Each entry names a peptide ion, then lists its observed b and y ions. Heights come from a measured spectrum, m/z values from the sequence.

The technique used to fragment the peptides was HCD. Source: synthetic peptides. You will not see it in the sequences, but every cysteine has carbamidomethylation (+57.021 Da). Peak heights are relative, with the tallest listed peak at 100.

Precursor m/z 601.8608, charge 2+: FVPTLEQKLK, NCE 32
147.113,4.1 (y1)
247.144,9.2 (b2)
260.197,2.3 (y2)
379.742,0.8 (y6++)
388.292,2.3 (y3)
430.266,2.8 (y7++)
478.792,100.0 (y8++)
516.350,3.8 (y4)
528.327,2.3 (y9++)
645.393,7.0 (y5)
758.477,14.8 (y6)
859.525,15.0 (y7)
956.578,42.4 (y8)
1056.609,0.3 (b9)

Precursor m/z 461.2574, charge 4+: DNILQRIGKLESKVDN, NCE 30
133.061,89.1 (y1)
230.077,100.0 (b2)
248.088,28.2 (y2)
343.161,17.1 (b3)
347.156,10.1 (y3)
402.709,19.7 (y7++)
462.928,20.2 (y12+++)
466.756,11.1 (y8++)
495.267,10.3 (y9++)
500.623,56.0 (y13+++)
519.806,24.8 (b9++)
562.283,51.0 (y5)
576.332,13.5 (y15+++)
629.859,19.0 (y11++)
691.326,54.0 (y6)
693.889,61.4 (y12++)
740.405,15.7 (b6)
750.431,55.8 (y13++)
804.410,51.5 (y7)

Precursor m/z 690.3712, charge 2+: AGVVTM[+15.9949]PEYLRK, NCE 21
147.113,5.1 (y1)
228.134,20.7 (b3)
327.203,27.4 (b4)
428.250,9.9 (b5)
527.273,28.4 (y8++)
575.286,33.2 (b6)
576.808,60.5 (y9++)
617.318,7.7 (b11++)
626.342,5.5 (y10++)
672.339,6.3 (b7)
805.457,100.0 (y6)
952.492,28.5 (y7)
1053.540,57.0 (y8)
1152.608,8.2 (y9)

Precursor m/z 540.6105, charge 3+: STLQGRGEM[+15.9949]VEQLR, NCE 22
175.119,1.3 (y1)
189.087,28.8 (b2)
273.156,0.5 (y4++)
288.203,0.8 (y2)
302.171,4.4 (b3)
322.180,0.6 (b6++)
322.690,1.2 (y5++)
396.208,3.5 (y6++)
415.212,2.0 (b8++)
416.262,3.4 (y3)
430.230,6.0 (b4)
460.729,0.3 (y7++)
487.251,0.4 (b5)
488.729,6.1 (b9++)
489.240,3.6 (y8++)
538.264,3.2 (b10++)
545.304,8.3 (y4)
567.290,2.5 (y9++)
595.801,76.1 (y10++)
602.785,1.3 (b11++)
643.352,0.8 (b6)
644.373,5.5 (y5)
659.830,100.0 (y11++)
666.814,0.6 (b12++)
716.372,97.1 (y12++)
723.356,0.3 (b13++)
766.896,2.1 (y13++)
791.408,1.6 (y6)
829.416,1.7 (b8)
976.452,0.6 (b9)
977.472,0.8 (y8)
1075.520,0.3 (b10)

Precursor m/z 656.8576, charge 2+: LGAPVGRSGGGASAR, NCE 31
171.113,45.7 (b2)
175.119,100.0 (y1)
242.150,23.8 (b3)
333.188,5.3 (y3)
438.271,7.3 (b5)
518.268,7.3 (y6)
534.283,7.2 (b13++)
536.286,41.0 (y12++)
569.802,6.3 (b14++)
571.805,17.2 (y13++)
575.290,27.7 (y7)
651.394,22.9 (b7)
662.322,63.2 (y8)
980.527,12.4 (b12)
1067.559,14.7 (b13)
1138.596,42.5 (b14)

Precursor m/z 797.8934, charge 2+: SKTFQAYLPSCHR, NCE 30
175.119,17.1 (y1)
216.134,32.4 (b2)
312.178,4.2 (y2)
317.182,18.1 (b3)
464.250,6.7 (b4)
639.806,5.0 (y10++)
656.293,100.0 (y5)
663.346,6.5 (b6)
690.330,5.7 (y11++)
769.377,36.2 (y6)
826.409,5.3 (b7)
932.441,50.4 (y7)
939.493,17.2 (b8)
1003.478,53.2 (y8)
1131.536,27.2 (y9)
1278.605,23.2 (y10)
1379.652,16.2 (y11)

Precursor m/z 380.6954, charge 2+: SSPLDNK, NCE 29
147.113,17.7 (y1)
175.071,36.0 (b2)
261.156,51.7 (y2)
293.663,100.0 (y5++)
337.179,2.5 (y6++)
376.183,28.8 (y3)
489.267,38.9 (y4)
586.320,74.0 (y5)
673.352,1.3 (y6)

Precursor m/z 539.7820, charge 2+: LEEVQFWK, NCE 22
147.113,8.3 (y1)
243.134,80.2 (b2)
304.663,0.3 (y4++)
333.192,7.5 (y2)
354.197,0.2 (y5++)
372.177,15.8 (b3)
418.719,1.0 (y6++)
471.245,5.9 (b4)
480.261,10.8 (y3)
483.240,3.1 (y7++)
599.304,3.2 (b5)
608.319,16.1 (y4)
707.388,19.2 (y5)
746.372,2.5 (b6)
836.430,100.0 (y6)
932.451,3.4 (b7)
965.473,22.7 (y7)

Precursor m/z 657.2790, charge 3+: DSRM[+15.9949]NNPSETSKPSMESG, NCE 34
163.071,99.0 (y2)
203.066,2.7 (b2)
292.114,4.4 (y3)
367.648,29.4 (b6++)
416.174,9.2 (b7++)
459.690,8.1 (b8++)
506.203,2.7 (b4)
574.735,3.5 (b10++)
607.239,47.1 (y6)
618.774,10.9 (y12++)
620.246,23.0 (b5)
734.289,100.0 (b6)
822.366,11.8 (y8)
904.383,4.9 (b16++)
918.373,5.7 (b8)
923.414,22.6 (y9)
1047.416,9.8 (b9)
1052.456,14.0 (y10)
1139.489,5.5 (y11)
1148.464,4.1 (b10)
1235.496,4.5 (b11)
1236.541,4.8 (y12)

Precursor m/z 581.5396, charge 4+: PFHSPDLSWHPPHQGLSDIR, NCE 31
175.119,9.6 (y1)
245.128,7.5 (b2)
288.203,100.0 (y2)
341.153,9.0 (b6++)
382.187,8.9 (b3)
403.230,4.3 (y3)
463.246,9.8 (y8++)
469.219,7.9 (b4)
490.262,14.7 (y4)
511.773,5.3 (y9++)
512.577,2.1 (b13+++)
548.286,1.8 (y14+++)
555.264,1.9 (b14+++)
560.299,62.1 (y10++)
566.272,1.4 (b5)
574.271,4.9 (b15+++)
602.780,2.4 (b10++)
618.980,2.4 (y16+++)
628.828,12.3 (y11++)
647.990,5.9 (y17+++)
660.367,29.3 (y6)
679.318,2.7 (b18+++)
681.299,8.6 (b6)
693.677,2.5 (y18+++)
721.868,5.5 (y12++)
765.384,8.5 (y13++)
768.363,5.8 (b13++)
788.426,10.4 (y7)
794.383,5.2 (b7)
821.926,4.4 (y14++)
832.392,22.9 (b14++)
881.415,5.2 (b8)
927.966,7.3 (y16++)
971.482,1.9 (y17++)
1022.538,6.7 (y9)
1067.495,6.2 (b9)
1119.591,16.4 (y10)

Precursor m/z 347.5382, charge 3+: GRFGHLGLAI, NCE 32
132.102,32.2 (y1)
203.139,4.2 (y2)
214.130,1.3 (b2)
278.143,44.6 (b5++)
334.685,28.3 (b6++)
363.196,100.0 (b7++)
418.220,6.1 (b4)
419.738,7.7 (b8++)
455.256,1.3 (b9++)
555.279,90.4 (b5)
668.363,4.1 (b6)
725.384,27.5 (b7)

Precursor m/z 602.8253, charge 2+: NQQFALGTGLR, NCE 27
175.119,5.0 (y1)
243.109,68.9 (b2)
288.203,1.7 (y2)
345.224,11.3 (y3)
371.167,38.8 (b3)
417.745,0.9 (y8++)
446.272,9.1 (y4)
481.775,3.2 (y9++)
503.294,74.5 (y5)
518.236,15.6 (b4)
545.804,4.0 (y10++)
589.273,9.2 (b5)
616.378,47.1 (y6)
687.415,76.1 (y7)
702.357,4.8 (b6)
759.378,0.7 (b7)
834.483,99.1 (y8)
860.426,1.0 (b8)
962.542,100.0 (y9)

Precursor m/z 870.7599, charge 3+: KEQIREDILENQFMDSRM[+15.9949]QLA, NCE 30
203.139,25.4 (y2)
258.145,7.3 (b2)
386.203,6.3 (b3)
450.233,92.5 (b7++)
478.233,6.7 (y4)
506.775,55.7 (b8++)
563.317,42.9 (b9++)
627.838,64.5 (b10++)
684.859,65.1 (b11++)
721.366,55.9 (y6)
748.889,100.0 (b12++)
822.423,32.4 (b13++)
836.393,65.5 (y7)
899.458,43.2 (b7)
945.457,16.4 (b15++)
967.434,75.2 (y8)
1012.542,42.5 (b8)
1067.023,9.9 (b17++)
1114.502,60.0 (y9)
1125.626,33.6 (b9)
1204.570,8.8 (b19++)
1254.669,28.0 (b10)
1368.712,11.3 (b11)